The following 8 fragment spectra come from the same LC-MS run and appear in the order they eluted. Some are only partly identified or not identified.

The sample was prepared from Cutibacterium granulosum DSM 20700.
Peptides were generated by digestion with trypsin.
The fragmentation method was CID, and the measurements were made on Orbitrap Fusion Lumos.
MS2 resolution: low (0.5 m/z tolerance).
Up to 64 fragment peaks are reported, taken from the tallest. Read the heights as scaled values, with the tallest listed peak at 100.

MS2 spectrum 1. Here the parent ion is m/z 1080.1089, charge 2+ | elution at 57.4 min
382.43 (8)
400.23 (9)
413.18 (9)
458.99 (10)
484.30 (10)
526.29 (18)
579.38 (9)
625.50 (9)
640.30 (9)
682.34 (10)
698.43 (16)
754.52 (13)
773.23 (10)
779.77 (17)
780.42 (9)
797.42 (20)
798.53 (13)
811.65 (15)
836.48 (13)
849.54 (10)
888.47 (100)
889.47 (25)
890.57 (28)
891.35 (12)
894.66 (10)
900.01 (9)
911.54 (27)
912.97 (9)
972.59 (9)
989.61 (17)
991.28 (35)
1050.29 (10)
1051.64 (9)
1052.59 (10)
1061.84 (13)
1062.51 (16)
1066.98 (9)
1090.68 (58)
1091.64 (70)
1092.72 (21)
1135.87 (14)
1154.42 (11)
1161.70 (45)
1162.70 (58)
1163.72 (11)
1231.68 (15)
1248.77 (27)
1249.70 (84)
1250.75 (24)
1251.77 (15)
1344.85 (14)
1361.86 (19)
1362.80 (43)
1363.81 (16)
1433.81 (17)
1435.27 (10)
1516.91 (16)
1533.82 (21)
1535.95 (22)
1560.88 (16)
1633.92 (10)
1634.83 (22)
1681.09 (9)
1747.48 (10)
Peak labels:
- y9, 888.47
- y10, 989.61
- y11, 1090.68
- y12, 1161.70
- y13, 1248.77
- y14, 1361.86
- y16, 1533.82
- b4, 413.18
- b5, 526.29
- b6, 625.50
- b8, 797.42
- y10-NH3, 972.59
- y13-NH3, 1231.68
- y14-NH3, 1344.85
- y16-NH3, 1516.91
- a7, 698.43
- b8 M+1, 798.53
- y9 M+1, 889.47
Sequence: VAELIVTALSATTPATTASGKR at M+1
Match probability: 0.90
Competing matches: none in contention
Theoretical neutral mass: 2157.2005 Da
Explained intensity: 35%

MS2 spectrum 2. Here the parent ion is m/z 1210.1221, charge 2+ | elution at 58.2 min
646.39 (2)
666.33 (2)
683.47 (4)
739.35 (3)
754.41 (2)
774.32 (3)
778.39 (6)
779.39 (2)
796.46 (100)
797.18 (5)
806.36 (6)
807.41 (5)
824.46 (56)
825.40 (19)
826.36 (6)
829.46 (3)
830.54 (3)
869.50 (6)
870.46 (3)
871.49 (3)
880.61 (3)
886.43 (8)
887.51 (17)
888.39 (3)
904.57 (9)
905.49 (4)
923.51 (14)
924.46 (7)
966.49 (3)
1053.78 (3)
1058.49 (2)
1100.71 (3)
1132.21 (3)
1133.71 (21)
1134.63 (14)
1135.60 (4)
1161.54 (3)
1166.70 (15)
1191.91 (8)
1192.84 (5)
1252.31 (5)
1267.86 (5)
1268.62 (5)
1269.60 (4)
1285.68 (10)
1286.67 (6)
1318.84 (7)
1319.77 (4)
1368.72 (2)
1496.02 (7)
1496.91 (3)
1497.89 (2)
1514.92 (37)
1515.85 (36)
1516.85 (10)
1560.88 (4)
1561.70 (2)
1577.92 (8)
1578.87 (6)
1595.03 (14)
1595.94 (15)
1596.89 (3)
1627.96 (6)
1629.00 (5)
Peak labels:
- y7, 824.46
- y8, 923.51
- y10, 1133.71
- y12, 1318.84
- y14, 1514.92
- y15, 1627.96
- b8, 904.57
- b10, 1100.71
- b12, 1285.68
- b14, 1496.02
- b15, 1595.03
- b6-NH3, 646.39
- b8-NH3, 887.51
- b15-NH3, 1577.92
- y7 M+1, 825.40
- b8-NH3 M+1, 888.39
- y8 M+1, 924.46
- y10 M+1, 1134.63
- b12 M+1, 1286.67
- y12 M+1, 1319.77
- y14 M+1, 1515.85
- b15-NH3 M+1, 1578.87
- b15 M+1, 1595.94
- y15 M+1, 1629.00
Sequence: IGTNYNQLPVNAPIVPTNSYDK at M+1
Match probability: 0.65
Competing matches: IGTNYNQLPVN[Deamidated]APIVPTNSYDK (confidence 0.20); something else (confidence 0.15)
The extra dalton could be deamidation or an isotope peak.

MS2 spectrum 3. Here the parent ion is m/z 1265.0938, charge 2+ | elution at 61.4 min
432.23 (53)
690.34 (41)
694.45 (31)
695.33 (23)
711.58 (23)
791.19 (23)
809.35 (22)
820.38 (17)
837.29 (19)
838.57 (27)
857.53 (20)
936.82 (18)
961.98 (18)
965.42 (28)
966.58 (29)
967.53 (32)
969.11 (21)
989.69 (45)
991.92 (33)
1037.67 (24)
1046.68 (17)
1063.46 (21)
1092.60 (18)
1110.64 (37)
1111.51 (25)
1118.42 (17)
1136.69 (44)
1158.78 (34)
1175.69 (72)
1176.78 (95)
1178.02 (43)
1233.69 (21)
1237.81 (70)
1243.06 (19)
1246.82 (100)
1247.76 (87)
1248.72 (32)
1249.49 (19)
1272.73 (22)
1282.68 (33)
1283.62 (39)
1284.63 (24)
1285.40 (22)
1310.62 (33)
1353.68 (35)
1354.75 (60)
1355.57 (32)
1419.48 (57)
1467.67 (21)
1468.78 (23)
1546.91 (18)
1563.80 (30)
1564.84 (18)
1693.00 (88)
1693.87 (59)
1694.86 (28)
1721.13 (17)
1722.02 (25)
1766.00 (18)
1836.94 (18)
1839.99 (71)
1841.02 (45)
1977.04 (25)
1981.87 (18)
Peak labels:
- y4, 432.23
- y6, 694.45
- y9, 965.42
- y11, 1175.69
- y12, 1246.82
- b6, 690.34
- b7, 837.29
- b10, 1110.64
- b12, 1282.68
- b13, 1353.68
- b15, 1563.80
- b17, 1722.02
- b19, 1981.87
- b19(2+), 991.92
- b7-NH3, 820.38
- b10-H2O, 1092.60
- b15-NH3, 1546.91
- a7 or y16-H2O(2+), 809.35
- b10 M+1, 1111.51
- y12 M+1, 1247.76
- b15 M+1, 1564.84
Sequence: SSYTNHFGSEGDAPIGTIFDVTGR at M+1
Match probability: 0.90
Competing matches: none in contention
Theoretical neutral mass: 2527.1615 Da
Explained intensity: 35%

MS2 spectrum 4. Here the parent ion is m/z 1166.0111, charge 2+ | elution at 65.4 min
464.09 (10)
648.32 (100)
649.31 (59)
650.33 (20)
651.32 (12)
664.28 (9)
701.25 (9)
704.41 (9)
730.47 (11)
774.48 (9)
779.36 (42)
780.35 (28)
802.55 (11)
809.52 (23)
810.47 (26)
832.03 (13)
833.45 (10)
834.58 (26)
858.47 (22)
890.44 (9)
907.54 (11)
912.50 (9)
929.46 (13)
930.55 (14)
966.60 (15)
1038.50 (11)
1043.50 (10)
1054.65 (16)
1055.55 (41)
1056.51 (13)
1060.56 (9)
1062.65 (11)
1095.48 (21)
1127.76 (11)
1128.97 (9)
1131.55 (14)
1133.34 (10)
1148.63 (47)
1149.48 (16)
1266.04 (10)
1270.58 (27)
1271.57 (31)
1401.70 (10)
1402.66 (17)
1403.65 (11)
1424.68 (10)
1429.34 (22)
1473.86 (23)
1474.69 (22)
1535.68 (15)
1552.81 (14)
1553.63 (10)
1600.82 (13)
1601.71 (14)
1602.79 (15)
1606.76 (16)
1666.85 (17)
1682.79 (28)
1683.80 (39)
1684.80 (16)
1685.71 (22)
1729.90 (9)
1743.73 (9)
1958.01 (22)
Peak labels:
- y6, 648.32
- y7, 779.36
- y9, 1055.55
- y11, 1271.57
- y12, 1402.66
- y14, 1601.71
- y15, 1729.90
- y17, 1958.01
- b7, 730.47
- b8, 858.47
- b9, 929.46
- b10, 1060.56
- b14, 1552.81
- b15, 1683.80
- y8-H2O, 890.44
- y9-NH3, 1038.50
- b9-NH3, 912.50
- b10-NH3, 1043.50
- b14-NH3, 1535.68
- b15-NH3, 1666.85
- y9 M+1, 1056.51
- y12 M+1, 1403.65
- b14 M+1, 1553.63
- y14 M+1, 1602.79
- b15 M+1, 1684.80
Sequence: SSQADLQQAMSEFQ[Deamidated]MPSGMEK
Match probability: 0.80
Competing matches: SSQADLQQ[Deamidated]AMSEFQMPSGMEK (confidence 0.05)

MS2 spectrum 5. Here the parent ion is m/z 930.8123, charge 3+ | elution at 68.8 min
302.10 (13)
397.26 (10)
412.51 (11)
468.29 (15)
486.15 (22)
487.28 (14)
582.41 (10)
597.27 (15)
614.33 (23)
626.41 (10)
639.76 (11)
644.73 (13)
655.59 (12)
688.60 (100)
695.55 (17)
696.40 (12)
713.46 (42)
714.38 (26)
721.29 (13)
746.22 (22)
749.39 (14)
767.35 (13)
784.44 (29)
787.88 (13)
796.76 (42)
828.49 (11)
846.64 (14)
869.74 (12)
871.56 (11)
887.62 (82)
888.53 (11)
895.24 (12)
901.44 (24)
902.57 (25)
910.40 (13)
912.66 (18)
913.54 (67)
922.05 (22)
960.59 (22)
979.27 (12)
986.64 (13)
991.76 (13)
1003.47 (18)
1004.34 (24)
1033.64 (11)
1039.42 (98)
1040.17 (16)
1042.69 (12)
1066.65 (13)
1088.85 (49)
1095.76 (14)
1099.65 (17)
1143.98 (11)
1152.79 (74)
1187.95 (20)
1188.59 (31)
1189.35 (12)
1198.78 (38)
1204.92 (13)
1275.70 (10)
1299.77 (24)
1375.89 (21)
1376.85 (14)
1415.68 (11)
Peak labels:
- y10, 1042.69
- y13, 1375.89
- y13(2+), 688.60
- y14(2+), 746.22
- y15(2+), 796.76
- y17(2+), 902.57
- y19(2+), 1003.47
- y20(2+), 1039.42
- y21(2+), 1088.85
- y22(2+), 1152.79
- y23(2+), 1188.59
- b5, 486.15
- b6, 614.33
- b7, 713.46
- b8, 784.44
- b9, 871.56
- b10, 986.64
- b11, 1099.65
- b12, 1198.78
- b13, 1299.77
- b4-H2O, 397.26
- b5-H2O, 468.29
- b6-NH3, 597.27
- y13 M+1, 1376.85
Sequence: SDVLAQVASDLVTDPHVGIAQADSPQR at M+1
Match probability: 0.95
Competing matches: none in contention
Theoretical neutral mass: 2788.3992 Da
Explained intensity: 53%

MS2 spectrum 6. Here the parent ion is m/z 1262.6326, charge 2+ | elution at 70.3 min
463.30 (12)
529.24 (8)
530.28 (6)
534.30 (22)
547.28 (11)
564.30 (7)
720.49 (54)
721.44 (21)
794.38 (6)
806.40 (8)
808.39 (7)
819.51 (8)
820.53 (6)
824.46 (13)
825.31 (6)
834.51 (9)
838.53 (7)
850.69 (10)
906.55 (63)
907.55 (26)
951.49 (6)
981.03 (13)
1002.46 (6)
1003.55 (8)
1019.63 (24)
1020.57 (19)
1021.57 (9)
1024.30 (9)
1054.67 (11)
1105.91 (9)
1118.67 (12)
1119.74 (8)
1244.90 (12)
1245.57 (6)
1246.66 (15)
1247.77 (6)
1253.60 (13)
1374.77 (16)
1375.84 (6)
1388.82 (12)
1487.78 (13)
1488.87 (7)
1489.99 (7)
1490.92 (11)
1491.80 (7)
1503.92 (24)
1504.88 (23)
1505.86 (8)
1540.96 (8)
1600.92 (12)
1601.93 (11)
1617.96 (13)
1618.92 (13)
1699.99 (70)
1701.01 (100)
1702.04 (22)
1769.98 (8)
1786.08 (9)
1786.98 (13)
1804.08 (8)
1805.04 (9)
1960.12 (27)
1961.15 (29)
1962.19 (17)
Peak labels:
- y5, 463.30
- y6, 534.30
- y7, 720.49
- y8, 819.51
- y9, 906.55
- y10, 1019.63
- y11, 1118.67
- y12, 1246.66
- y13, 1374.77
- y14, 1503.92
- y16, 1699.99
- y16(2+), 850.69
- y18, 1960.12
- y19(2+), 1024.30
- y20(2+), 1105.91
- b5, 564.30
- b7, 824.46
- b9, 1020.57
- b14, 1617.96
- b16, 1804.08
- b5-NH3, 547.28
- b7-H2O, 806.40
- b9-H2O, 1002.46
- b9-NH3, 1003.55
- b13-NH3, 1487.78
- b14-NH3, 1600.92
- b16-NH3, 1786.98
- y7 M+1, 721.44
- b7 M+1, 825.31
- y9 M+1, 907.55
- b9 M+1, 1021.57
- y11 M+1, 1119.74
- y12 M+1, 1247.77
- y13 M+1, 1375.84
- b13-NH3 M+1, 1488.87
- b14-NH3 M+1, 1601.93
- b14 M+1, 1618.92
- b16 M+1, 1805.04
- y18 M+1, 1961.15
Sequence: QGQYSPYPVEQQVISVWAGTTGK at M+1
Match probability: 0.70
Competing matches: QGQYSPYPVEQ[Deamidated]QVISVWAGTTGK (confidence 0.15); QGQYSPYPVEQQ[Deamidated]VISVWAGTTGK (confidence 0.05)
The extra dalton could be deamidation or an isotope peak.

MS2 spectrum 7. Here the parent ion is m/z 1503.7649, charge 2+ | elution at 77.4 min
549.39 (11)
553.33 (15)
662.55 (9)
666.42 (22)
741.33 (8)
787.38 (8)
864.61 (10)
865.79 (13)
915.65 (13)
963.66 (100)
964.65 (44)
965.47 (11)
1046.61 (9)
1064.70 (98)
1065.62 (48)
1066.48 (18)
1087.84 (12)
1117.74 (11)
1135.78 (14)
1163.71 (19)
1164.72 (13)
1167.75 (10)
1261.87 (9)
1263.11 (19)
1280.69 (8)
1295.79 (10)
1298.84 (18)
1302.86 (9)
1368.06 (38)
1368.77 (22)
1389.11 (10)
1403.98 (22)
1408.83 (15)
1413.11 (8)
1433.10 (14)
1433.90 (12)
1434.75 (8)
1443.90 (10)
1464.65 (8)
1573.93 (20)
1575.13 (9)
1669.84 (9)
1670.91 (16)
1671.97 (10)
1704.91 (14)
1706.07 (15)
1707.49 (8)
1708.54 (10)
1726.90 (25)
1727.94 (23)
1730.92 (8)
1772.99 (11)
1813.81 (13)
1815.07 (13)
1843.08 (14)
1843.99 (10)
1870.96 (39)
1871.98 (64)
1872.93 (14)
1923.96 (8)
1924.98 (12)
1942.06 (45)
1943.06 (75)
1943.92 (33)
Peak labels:
- y5, 553.33
- y6, 666.42
- y9, 963.66
- y11, 1163.71
- y13, 1408.83
- y15, 1669.84
- y16, 1726.90
- y17, 1813.81
- y18, 1870.96
- y27(2+), 1368.06
- b12, 1135.78
- b19, 1843.08
- b10-H2O, 915.65
- b12-H2O, 1117.74
- b14-H2O, 1261.87
- y10-H2O or b11-H2O, 1046.61
- y10 or b11, 1064.70
- b20-NH3 or y19-NH3, 1924.98
- y19 or b20, 1942.06
- y9 M+1, 964.65
- y16 M+1, 1727.94
- b19 M+1, 1843.99
Sequence: SLAPLGPLALMAGSGC[Carbamidomethyl]TNMVTPTVLDAGYK at M+1
Match probability: 0.90
Competing matches: none in contention
Theoretical neutral mass: 3004.5072 Da
Explained intensity: 47%

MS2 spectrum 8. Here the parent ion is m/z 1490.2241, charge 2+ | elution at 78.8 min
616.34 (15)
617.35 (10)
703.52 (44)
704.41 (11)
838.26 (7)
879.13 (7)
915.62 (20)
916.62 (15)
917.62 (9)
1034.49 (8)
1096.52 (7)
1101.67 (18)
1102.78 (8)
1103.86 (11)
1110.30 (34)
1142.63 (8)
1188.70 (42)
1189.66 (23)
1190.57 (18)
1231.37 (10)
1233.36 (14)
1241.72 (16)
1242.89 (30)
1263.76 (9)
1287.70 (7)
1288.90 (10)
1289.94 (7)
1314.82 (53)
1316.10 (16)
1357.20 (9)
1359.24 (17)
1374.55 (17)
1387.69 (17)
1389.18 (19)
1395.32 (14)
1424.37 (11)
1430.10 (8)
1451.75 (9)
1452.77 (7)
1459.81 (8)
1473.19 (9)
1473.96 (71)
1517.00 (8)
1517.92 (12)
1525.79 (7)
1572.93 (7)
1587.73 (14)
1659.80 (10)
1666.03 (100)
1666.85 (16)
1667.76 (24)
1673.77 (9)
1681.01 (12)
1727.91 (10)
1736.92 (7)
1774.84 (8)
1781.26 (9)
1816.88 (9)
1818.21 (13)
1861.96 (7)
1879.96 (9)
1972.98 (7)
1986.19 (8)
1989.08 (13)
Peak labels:
- y6, 616.34
- y7, 703.52
- y9, 915.62
- y10, 1101.67
- y11, 1188.70
- y12, 1287.70
- y17, 1816.88
- y24(2+), 1241.72
- b12, 1263.76
- b13-H2O, 1374.55
- b16-H2O, 1673.77
- y7 M+1, 704.41
- y9 M+1, 916.62
- y10 M+1, 1102.78
- y11 M+1, 1189.66
Sequence: TYTMPDPGEGLTEAEVVSWLVSPGDTVK at M+1
Match probability: 0.90
Competing matches: none in contention
Theoretical neutral mass: 2977.4267 Da
Explained intensity: 26%